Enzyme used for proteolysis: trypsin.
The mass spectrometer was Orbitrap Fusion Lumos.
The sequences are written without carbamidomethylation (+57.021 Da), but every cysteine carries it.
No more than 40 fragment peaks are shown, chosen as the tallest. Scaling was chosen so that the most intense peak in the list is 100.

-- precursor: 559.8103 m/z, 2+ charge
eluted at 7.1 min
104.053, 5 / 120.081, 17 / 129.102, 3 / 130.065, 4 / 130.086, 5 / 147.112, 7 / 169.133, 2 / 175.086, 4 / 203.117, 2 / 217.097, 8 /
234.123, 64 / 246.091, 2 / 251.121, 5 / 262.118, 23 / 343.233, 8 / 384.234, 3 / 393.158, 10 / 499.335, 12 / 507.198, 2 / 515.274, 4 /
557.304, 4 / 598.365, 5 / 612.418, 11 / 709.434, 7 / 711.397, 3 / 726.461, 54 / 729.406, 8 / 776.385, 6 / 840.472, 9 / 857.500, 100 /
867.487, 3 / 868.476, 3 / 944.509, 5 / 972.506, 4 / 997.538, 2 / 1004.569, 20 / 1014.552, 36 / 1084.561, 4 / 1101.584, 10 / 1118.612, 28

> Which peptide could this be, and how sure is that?
NFMNIRPVK (very strong)

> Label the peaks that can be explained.
147.11 is y1 | 343.23 is y3 | 499.34 is y4 | 612.42 is y5 | 726.46 is y6 | 857.50 is y7 | 1004.57 is y8 | 262.12 is b2 | 393.16 is b3 | 507.20 is b4 | 776.39 is b6 | 972.51 is b8 | 129.10 is y1-H2O | 130.09 is y1-NH3 | 709.43 is y6-NH3 | 840.47 is y7-NH3 | 234.12 is a2 | 944.51 is a8 | 1118.61 is parent | 246.09 is int(MN) | 384.23 is int(NIR) | 515.27 is int(MNIR) | 104.05 is Imm-M | 120.08 is Imm-F

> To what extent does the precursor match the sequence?
The computed m/z is 559.8106; the error is therefore -0.5 ppm.

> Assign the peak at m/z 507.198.
m/z 507.198 is identified as b4, representing the first 4 residues (NFMN), charge 1+.

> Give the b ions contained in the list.
b2, b3, b4, b6 and b8.

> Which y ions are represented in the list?
y1, y3, y4, y5, y6, y7 and y8.